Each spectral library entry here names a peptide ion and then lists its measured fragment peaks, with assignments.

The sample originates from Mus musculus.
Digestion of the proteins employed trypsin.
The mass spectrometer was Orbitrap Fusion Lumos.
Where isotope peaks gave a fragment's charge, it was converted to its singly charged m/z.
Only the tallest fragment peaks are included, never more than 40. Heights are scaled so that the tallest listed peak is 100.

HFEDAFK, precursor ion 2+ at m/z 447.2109
110.071 21 Imm-H
120.080 16 Imm-F
129.102 15 y1-H2O
130.050 12
130.086 13 y1-NH3
136.076 9
141.102 3
147.076 32
147.113 17 y1
149.045 8
151.042 3
159.091 10
167.055 4
167.081 10
170.060 10
178.053 6
187.087 8
200.143 7
217.082 4
227.155 7
255.149 17
256.152 17
257.139 13 a2
260.160 18
272.176 100
283.145 9
285.135 15 b2
294.182 7 y2
300.172 8
318.146 4
341.018 5
343.016 12
359.028 19
361.027 43
392.146 5 internal FED
396.166 4 b3-H2O
430.216 6
463.181 4 internal FEDA
529.205 10 b4
600.242 7 b5
ID confidence: strong, 95%

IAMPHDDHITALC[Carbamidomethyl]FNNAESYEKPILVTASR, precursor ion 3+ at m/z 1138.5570
175.119 4 y1
178.286 20
185.129 5 b2
226.548 4
434.238 8 y4
488.978 4
533.305 11 y5
646.391 7 y6
856.523 100 y8
903.901 5
917.397 8 b8
925.920 10 b16^2
984.625 20 y9
1030.482 9 b9
1033.496 7
1077.516 9
1113.666 11 y10
1120.539 5
1131.512 7
1133.235 7
1133.546 11
1184.562 6 b11-H2O
1193.108 9
1202.549 7 b11
1203.585 6
1276.724 10 y11
1363.763 23 y12
1365.781 6
1433.193 6
1475.673 6 b13
1492.817 9 y13
1493.794 8
1550.228 7
1550.758 6
1562.722 5
1563.853 6 y14
1677.876 5 y15
3098.508 56 y27
3413.652 73 precursor
ID confidence: very strong, 99%